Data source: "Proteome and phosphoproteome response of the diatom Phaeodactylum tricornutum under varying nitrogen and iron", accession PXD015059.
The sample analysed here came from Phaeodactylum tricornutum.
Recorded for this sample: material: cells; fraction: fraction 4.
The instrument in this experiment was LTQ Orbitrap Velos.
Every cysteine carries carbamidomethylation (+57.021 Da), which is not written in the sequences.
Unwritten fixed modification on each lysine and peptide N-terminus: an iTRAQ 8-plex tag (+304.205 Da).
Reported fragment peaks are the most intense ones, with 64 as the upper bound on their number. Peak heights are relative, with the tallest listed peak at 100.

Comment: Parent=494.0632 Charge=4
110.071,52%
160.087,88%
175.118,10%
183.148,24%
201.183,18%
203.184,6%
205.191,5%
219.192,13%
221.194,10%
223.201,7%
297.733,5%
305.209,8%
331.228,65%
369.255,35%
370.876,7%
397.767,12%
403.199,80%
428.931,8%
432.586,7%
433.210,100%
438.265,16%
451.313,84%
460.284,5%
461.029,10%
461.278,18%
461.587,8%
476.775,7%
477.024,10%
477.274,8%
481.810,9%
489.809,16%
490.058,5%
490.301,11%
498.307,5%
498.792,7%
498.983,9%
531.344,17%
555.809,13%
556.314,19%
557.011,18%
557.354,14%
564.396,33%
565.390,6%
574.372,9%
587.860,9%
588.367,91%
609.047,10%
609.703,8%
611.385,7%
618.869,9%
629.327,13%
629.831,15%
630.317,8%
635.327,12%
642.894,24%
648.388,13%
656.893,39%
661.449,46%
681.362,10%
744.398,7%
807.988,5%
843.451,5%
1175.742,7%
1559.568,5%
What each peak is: 451.313: y1, 564.396: y2, 661.449: y3, 331.228: y3²⁺, 618.869: y9²⁺, 369.255: b1²⁺, 397.767: b2²⁺, 481.810: b4²⁺, 531.344: b5²⁺, 588.367: b6²⁺, 656.893: b7²⁺, 438.265: b7³⁺, 489.809: p-NH3⁴⁺, 110.071: imm(H), 305.209: tag ion, 490.058: p-NH3⁴⁺+i, 490.301: p-NH3⁴⁺+2i, 565.390: y2+i
Proposed peptide: KGPAVNHPIK - secure, 99%
Formula: C69[13C]21H153N24[15N]3O21
Calculated monoisotopic mass: 1972.2350 Da
Explained intensity: 44%
Cleavages seen: 8 of 9
Order not shown by the fragments: P3-A4